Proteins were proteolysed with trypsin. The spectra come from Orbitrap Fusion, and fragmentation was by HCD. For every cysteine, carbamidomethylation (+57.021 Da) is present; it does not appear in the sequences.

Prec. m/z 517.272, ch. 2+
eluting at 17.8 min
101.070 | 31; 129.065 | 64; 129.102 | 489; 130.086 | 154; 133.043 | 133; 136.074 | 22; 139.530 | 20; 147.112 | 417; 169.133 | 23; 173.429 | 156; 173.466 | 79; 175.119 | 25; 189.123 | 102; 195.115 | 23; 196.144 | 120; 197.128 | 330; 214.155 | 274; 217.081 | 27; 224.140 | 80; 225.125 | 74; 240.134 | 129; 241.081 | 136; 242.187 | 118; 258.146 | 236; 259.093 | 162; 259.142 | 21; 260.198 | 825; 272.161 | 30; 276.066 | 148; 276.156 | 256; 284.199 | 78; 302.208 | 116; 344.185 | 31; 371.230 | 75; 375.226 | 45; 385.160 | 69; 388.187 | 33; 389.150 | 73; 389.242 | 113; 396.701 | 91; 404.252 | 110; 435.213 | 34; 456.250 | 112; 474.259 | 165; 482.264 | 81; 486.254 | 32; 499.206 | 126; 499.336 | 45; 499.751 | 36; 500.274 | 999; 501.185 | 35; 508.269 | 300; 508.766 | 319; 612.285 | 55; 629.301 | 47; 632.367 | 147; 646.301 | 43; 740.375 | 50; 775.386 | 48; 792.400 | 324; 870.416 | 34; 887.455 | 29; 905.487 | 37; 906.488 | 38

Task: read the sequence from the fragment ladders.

Precursor: m/z 517.272; charge: 2+; neutral mass: 1032.529 Da.

y-ion series, C-terminus onward, starting at 19.018 (water plus a proton):
y1 147.112: +128.094 = K
y2 276.156: +129.044 = E
y3 404.252: +128.096 = K
y5 632.367: +228.115 = possibly D + L/I, or E + V (order not shown)
y6 792.400: +160.033 = C(+57.02)
y7 905.487: +113.087 = L/I
Step from the final y ion to the whole peptide (MH+): 128.05 = Q

Reading, N- to C-terminus: QLC[gap 228.115]KEK (unresolved stretches are given as masses). Leu and Ile weigh the same, so both are written L.

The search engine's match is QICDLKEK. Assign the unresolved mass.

DL accounts for the 228.115 gap (calc. 228.111).
Peptide mass: 1032.527 Da (calculated).

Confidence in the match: 0.99
Matched peaks: 129.102 = y1-H2O; 147.112 = y1; 792.400 = y6; 508.766 = parent-NH3 2+; 508.269 = parent-H2O 2+; 214.155 = a2; 276.156 = y2; 258.146 = y2-H2O; 130.086 = y1-NH3; 632.367 = y5; 133.043 = Imm-C(cam); 499.206 = b4-H2O; 404.252 = y3; 396.701 = y6 2+; 224.140 = b2-H2O; 371.230 = internal LKE; 225.125 = b2-NH3; 389.150 = internal ICD; 385.160 = b3-NH3; 612.285 = b5-H2O; 740.375 = b6-H2O; 906.488 = y7 13C; 905.487 = y7; 870.416 = b7-NH3; 435.213 = b7-H2O 2+; 388.187 = y6-NH3 2+; 486.254 = internal DLKE; 101.070 = a1; 887.455 = y7-H2O